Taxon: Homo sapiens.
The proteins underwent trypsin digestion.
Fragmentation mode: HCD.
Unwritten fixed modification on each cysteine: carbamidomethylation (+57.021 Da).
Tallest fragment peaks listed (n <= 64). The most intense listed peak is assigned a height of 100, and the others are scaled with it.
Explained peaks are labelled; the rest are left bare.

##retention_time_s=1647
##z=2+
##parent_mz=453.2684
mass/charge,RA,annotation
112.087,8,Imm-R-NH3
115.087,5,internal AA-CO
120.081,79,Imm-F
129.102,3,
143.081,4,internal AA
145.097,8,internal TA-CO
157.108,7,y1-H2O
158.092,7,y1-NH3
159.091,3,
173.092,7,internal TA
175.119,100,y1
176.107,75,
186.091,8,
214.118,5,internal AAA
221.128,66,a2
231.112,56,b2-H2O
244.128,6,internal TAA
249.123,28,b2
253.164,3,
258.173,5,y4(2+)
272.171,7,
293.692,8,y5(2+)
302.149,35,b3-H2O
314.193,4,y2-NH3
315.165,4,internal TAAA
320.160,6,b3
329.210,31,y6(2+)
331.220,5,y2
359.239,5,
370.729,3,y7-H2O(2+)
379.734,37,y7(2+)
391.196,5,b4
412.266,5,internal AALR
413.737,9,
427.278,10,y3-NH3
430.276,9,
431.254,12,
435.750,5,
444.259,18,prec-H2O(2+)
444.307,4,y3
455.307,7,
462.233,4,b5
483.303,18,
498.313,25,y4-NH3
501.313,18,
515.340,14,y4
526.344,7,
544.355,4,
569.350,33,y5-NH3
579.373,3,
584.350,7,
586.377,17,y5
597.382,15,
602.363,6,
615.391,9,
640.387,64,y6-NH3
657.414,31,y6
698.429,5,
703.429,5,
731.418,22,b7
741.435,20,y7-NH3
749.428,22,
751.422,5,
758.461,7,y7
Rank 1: FTAAALRR
Certainty: almost certain
Other contenders: n/a
PTMs: none
Precursor mass error: -2.2 ppm
Protein match: N-acetyllactosaminide beta-1,3-N-acetylglucosaminyltransferase 3 (B3GNT3, Q9Y2A9)
Measured neutral mass: 904.522 Da
Order not shown by the fragments: none